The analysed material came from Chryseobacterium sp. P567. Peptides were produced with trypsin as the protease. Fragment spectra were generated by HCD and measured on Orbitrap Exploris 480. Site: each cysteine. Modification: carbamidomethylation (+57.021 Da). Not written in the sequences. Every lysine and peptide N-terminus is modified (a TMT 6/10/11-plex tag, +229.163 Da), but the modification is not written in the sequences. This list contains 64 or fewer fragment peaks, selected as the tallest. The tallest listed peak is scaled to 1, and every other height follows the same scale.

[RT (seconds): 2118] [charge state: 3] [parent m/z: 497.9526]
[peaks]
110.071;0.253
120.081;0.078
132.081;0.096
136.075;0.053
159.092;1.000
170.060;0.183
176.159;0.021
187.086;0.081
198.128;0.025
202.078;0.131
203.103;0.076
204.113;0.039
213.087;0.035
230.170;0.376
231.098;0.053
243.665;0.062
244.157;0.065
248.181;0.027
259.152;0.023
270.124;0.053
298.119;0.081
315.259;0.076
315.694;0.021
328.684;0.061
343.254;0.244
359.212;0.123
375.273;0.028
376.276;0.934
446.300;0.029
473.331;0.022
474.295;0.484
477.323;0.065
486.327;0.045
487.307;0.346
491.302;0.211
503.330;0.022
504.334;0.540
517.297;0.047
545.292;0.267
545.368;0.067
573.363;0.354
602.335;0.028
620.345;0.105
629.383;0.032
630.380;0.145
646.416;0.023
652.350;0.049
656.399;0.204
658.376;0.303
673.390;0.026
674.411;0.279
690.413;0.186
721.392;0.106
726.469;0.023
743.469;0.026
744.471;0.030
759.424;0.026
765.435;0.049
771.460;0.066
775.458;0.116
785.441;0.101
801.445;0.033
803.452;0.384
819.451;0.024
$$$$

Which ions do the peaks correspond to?
376.276: y1
491.302: y2
620.345: y3
721.392: y4
359.212: b1
545.292: b2
658.376: b3
771.460: b4
602.335: y3-18
517.297: a2
630.380: a3
743.469: a4
159.092: imm. W
230.170: cleaved tag

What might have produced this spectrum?
EWLLTEDK
Reliability: 0.99

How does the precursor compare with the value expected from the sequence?
The calculated m/z comes out at 497.9535, for an error of -1.8 ppm.

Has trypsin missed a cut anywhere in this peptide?
No site was missed.

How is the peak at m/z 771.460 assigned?
At m/z 771.460: b4, corresponding to the first 4 residues (EWLL), charge 1+.